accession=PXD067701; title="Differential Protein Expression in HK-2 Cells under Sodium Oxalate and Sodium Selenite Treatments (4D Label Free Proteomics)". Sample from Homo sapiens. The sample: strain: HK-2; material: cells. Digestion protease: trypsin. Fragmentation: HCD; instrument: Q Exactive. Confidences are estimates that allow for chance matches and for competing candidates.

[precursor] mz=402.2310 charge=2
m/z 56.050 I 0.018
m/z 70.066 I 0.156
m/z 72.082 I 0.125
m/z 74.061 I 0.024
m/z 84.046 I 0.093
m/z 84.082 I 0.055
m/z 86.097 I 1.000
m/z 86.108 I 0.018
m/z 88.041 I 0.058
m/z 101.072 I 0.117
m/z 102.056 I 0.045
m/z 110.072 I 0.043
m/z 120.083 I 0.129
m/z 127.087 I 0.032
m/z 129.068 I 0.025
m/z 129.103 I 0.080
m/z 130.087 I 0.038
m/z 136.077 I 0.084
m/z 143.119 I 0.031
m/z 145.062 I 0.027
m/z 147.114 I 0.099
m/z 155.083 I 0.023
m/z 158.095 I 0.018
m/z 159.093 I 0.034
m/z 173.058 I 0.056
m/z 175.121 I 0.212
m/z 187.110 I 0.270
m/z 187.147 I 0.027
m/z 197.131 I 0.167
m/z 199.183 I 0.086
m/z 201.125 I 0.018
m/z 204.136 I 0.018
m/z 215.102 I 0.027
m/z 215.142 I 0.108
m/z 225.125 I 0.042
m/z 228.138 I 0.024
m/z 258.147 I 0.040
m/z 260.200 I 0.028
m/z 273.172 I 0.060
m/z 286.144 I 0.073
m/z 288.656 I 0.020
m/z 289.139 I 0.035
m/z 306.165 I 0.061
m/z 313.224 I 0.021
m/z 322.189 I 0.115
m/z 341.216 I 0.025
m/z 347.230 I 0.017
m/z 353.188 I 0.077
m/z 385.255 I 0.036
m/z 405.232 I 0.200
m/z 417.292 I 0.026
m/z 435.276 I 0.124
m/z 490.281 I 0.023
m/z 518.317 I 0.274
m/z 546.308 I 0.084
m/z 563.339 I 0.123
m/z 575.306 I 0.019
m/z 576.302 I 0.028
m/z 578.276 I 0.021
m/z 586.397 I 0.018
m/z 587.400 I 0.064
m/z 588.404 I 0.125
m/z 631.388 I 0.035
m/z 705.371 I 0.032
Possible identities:
  DGLLVMR | 0.95
Formula: C34H62N10O10S
Precursor mass error: +12.9 ppm
Bond coverage: 5 of 6
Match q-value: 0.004
Organism: Homo sapiens
Observed mass: 802.447 Da
Residues the ladder does not order: D1-G2
Peaks accounted for: [(86.097, "imm L/I"), (518.317, "y4"), (175.121, "y1"), (405.232, "y3"), (72.082, "imm V"), (286.144, "b3"), (306.165, "y2"), (88.041, "a1"), (173.058, "b2"), (258.147, "a3"), (289.139, "y2-NH3"), (145.062, "a2"), (158.095, "y1-NH3")]